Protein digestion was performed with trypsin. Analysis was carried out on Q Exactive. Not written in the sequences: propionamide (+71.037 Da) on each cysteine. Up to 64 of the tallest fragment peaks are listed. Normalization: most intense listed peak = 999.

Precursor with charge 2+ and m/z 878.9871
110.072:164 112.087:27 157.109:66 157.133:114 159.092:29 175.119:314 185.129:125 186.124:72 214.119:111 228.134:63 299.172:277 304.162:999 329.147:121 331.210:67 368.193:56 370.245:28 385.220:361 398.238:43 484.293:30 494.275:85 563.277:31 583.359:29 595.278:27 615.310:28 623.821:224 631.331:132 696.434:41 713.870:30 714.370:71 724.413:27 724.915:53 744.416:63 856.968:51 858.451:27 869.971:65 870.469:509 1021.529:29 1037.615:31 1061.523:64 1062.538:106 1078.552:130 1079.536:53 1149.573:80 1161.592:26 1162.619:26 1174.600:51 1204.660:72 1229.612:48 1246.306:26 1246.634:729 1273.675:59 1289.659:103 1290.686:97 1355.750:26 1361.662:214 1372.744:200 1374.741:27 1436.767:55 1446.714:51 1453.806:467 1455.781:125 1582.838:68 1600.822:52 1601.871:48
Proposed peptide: RIDVVINQVTISDER, 0.50; or RIDVVINQVTLSDER, 0.50
Neutral mass: 1755.960 Da
Peak annotations, taking the likeliest candidate:
R-NH3 immonium 112.09
y1-H2O 157.11
y1 175.12
internal-IN 228.13
y2 304.16
b3-NH3 368.19
b3 385.22
b4 484.29
b5 583.36
b6 696.43
precursor-H2O 2+ 869.97
precursor-NH3 2+ 870.47
b9 1037.62
y9 1061.52
y10 1174.60
y11 1273.68
y12 1372.74
b13-NH3 1436.77
b13 1453.81
b14 1582.84
y14 1600.82
Likely interfering peptide: ALNVDPAGNYIHYGVR (2+, m/z 879.95): b2 185.13, b3 299.17, y3 331.21, b4 398.24, y4 494.28, y5 631.33, y6 744.42, y8 1021.53, y11 1246.63, y12 1361.66